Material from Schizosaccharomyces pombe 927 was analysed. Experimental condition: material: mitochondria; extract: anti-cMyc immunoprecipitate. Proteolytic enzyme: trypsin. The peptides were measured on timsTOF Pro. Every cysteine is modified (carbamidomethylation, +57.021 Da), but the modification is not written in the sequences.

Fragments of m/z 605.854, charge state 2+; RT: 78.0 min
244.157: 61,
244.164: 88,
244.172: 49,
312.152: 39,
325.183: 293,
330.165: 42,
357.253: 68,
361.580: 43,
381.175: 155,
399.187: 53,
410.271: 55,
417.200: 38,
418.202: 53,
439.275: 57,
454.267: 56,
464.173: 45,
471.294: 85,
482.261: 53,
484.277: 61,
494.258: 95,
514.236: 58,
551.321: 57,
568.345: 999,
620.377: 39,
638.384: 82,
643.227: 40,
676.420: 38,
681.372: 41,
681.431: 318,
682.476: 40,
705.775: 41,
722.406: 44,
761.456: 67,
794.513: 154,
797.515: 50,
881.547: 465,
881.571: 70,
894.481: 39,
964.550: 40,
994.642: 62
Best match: ESISIIPNLPK (0.99)
Formula: C55H95N13O17 | Calculated mass: 1209.6969 Da | Share of listed intensity explained: 61% | Bonds covered: 8 of 10 | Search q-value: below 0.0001 | Protein: Multidrug resistance protein fnx1 (fnx1, Q09752) | Residues: 474-484 | Organism: Schizosaccharomyces pombe | Neutral mass: 1209.693 Da | Order not shown by the fragments: E1-S2, P10-K11
Peak assignments:
y2: 244.164
y3: 357.253
y4: 471.294
y5: 568.345
y6: 681.431
y7: 794.513
y8: 881.547
y9: 994.642
b3: 330.165
b4: 417.200
y4-NH3: 454.267
y5-NH3: 551.321
b3-H2O: 312.152
b4-H2O: 399.187
b7-H2O: 722.406